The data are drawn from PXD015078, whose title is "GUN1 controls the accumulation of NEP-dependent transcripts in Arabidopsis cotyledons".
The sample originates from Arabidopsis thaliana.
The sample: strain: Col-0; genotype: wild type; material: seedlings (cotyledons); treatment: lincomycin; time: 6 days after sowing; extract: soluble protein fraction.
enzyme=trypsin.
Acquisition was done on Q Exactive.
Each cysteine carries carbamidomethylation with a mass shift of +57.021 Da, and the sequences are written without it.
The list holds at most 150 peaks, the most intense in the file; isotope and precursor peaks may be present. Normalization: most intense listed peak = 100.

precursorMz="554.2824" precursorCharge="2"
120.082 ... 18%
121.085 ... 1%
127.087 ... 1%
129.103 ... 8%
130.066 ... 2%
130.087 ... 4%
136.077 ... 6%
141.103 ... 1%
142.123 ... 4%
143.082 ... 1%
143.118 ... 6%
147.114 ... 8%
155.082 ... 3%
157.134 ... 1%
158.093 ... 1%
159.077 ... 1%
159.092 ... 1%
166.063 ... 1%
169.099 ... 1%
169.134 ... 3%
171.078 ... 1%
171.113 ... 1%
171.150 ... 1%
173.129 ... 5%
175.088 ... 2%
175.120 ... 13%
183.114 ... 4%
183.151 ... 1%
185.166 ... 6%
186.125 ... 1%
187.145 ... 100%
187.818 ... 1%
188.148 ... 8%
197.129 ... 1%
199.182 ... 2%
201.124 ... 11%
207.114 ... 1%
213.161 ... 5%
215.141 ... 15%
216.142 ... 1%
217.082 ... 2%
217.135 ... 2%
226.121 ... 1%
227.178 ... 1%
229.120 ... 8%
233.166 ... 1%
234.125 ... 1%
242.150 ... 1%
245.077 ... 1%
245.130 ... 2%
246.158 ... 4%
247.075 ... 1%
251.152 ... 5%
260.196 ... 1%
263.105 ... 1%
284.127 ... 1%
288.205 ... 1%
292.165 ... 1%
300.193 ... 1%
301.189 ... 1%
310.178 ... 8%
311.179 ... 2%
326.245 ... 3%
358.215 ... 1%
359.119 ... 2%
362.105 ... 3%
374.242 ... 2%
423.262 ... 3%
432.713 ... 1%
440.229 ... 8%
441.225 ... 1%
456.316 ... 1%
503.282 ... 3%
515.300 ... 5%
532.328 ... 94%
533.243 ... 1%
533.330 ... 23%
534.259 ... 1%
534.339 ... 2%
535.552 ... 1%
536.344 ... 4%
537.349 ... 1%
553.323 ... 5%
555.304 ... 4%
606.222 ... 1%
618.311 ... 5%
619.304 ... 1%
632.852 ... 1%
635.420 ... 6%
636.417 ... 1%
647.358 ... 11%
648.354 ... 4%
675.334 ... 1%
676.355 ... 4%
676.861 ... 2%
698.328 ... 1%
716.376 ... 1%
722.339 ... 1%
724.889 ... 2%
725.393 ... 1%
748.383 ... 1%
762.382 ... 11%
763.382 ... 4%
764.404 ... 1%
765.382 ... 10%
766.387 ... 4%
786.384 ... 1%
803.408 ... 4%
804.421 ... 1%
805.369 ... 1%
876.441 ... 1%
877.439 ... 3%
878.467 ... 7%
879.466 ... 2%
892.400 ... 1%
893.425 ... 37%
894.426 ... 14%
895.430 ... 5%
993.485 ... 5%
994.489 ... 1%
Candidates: {"TIMDDPFIR": "99%"}
Calculated mass: 1106.5430 Da | Bond coverage: 6 of 8 | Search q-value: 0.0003 | Residues whose order the peaks leave open: T1-I2, P6-F7
Assigned peaks:
mz,ion
120.082,Imm-F
121.085,Imm-F iso1
158.093,y(1)-NH3
175.120,y(1)
187.145,a(2)
188.148,a(2) iso1
197.129,b(2)-H2O
215.141,b(2)
216.142,b(2) iso1
217.135,int. PF-CO
245.130,int. PF
247.075,int. MD
288.205,y(2)
358.215,int. PFI
362.105,int. MDD
515.300,y(4)-NH3
532.328,y(4)
533.330,y(4) iso1
647.358,y(5)
762.382,y(6)
763.382,y(6) iso1
893.425,y(7)
894.426,y(7) iso1
895.430,y(7) iso2